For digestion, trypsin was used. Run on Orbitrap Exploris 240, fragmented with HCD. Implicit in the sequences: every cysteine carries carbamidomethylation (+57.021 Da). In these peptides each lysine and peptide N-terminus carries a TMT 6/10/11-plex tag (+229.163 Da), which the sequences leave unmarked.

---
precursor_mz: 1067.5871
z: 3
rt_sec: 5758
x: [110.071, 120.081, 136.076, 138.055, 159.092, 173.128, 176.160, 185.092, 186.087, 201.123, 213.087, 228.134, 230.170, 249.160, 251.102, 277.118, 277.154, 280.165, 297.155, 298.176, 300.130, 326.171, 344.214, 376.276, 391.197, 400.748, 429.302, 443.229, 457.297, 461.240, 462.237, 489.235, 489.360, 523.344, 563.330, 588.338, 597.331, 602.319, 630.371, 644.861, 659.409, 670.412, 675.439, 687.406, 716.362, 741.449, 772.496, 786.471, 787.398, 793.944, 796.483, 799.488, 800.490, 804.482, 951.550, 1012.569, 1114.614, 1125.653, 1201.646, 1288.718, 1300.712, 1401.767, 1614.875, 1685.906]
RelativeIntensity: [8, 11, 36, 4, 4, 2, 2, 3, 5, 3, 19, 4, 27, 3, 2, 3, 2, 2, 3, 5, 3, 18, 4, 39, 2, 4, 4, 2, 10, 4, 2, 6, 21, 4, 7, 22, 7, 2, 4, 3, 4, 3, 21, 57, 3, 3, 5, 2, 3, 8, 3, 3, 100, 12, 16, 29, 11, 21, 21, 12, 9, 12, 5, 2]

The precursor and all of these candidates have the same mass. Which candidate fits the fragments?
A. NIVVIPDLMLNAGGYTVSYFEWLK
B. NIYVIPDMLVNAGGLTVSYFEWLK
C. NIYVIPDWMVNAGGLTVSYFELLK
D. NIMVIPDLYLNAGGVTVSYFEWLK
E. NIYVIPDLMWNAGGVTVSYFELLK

D fits best. Count the b and y ions that match: 11 for A, 12 for B, 4 for C, 19 for D and 5 for E.

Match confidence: high
Peak labels: 800.490 [b5]; 687.406 [b4]; 376.276 [y1]; 136.076 [imm Y]; 1012.569 [b7]; 230.170 [whole tag]; 588.338 [b3]; 1201.646 [y7]; 1125.653 [b8]; 675.439 [y3]; 489.360 [y2]; 213.087 [internal-PD]; 326.171 [internal-IPD]; 951.550 [y5]; 1288.718 [b9]; 1401.767 [y9]; 804.482 [y4]; 120.081 [imm F]; 1114.614 [y6]; 457.297 [b2]; 1300.712 [y8]; 489.235 [internal-PDLY]; 186.087 [internal-NA]; 1614.875 [y12]; 772.496 [a5]; 659.409 [a4]; 159.092 [imm W]; 344.214 [b1]; 429.302 [a2]; 228.134 [internal-LN]; 300.130 [internal-NAGG]; 185.092 [internal-PD-CO]; 716.362 [internal-PDLYLN]; 277.118 [internal-FE]; 249.160 [internal-LY-CO]; 201.123 [internal-VT]; 602.319 [internal-PDLYL]; 462.237 [internal-YLNA]; 173.128 [internal-VT-CO]; 391.197 [internal-YLN]; 277.154 [internal-LY]; 1685.906 [y13]; 786.471 [y4-H2O]; 251.102 [internal-SY]